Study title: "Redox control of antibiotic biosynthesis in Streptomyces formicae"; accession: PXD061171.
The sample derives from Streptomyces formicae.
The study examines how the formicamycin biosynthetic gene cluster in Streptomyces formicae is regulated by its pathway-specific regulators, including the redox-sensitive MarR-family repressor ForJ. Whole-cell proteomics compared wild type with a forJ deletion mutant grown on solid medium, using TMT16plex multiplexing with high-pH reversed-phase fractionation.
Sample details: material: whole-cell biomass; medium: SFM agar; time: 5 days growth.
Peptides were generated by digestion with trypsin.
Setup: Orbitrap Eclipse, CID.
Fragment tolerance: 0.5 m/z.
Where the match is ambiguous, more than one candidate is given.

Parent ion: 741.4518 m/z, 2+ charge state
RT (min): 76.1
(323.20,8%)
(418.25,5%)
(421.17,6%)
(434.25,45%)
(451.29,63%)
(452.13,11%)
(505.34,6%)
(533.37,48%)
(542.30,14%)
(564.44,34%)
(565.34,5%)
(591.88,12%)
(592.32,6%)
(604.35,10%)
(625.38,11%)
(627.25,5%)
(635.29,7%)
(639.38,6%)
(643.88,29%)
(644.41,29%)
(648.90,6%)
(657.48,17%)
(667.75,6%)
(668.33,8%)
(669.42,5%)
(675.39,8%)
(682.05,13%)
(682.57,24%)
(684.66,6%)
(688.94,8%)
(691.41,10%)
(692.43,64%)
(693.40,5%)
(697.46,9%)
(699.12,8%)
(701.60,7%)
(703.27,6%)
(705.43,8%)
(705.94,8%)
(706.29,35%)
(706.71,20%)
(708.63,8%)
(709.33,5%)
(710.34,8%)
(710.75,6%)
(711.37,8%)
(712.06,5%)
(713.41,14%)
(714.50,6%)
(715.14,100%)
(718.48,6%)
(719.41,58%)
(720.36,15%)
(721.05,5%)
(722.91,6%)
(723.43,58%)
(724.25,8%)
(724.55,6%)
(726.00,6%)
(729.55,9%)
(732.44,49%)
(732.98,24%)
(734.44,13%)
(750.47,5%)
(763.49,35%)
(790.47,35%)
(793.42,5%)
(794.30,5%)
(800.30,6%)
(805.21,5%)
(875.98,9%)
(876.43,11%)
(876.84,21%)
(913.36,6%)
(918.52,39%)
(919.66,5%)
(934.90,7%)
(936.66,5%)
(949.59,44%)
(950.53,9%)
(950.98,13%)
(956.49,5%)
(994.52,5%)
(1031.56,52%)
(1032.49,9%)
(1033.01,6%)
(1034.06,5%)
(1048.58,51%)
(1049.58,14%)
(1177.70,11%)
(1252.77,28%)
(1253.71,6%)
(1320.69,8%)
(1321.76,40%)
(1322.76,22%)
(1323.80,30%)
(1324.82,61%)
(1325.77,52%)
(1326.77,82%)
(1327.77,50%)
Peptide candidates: {"(+304.21)-EVWAQLK(+304.21)": "99%"}
Mass error: -0.6 ppm
Matched intensity: 38%
Bond coverage: 6 of 6
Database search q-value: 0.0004
Fragment matches: y_1 451.29; y_2 564.44; y_3 692.43; y_4 763.49; y_5 949.59; y_6 1048.58; b_1 434.25; b_2 533.37; b_3 719.41; b_4 790.47; b_5 918.52; b_6 1031.56; y_3-17 675.39; a_2 505.34; a_3 691.41; prec-18(2+) 732.44; y_1 iso1 452.13; y_2 iso1 565.34; y_3 iso1 693.40; b_3 iso1 720.36; b_5 iso1 919.66; y_5 iso1 950.53; b_6 iso1 1032.49; y_6 iso1 1049.58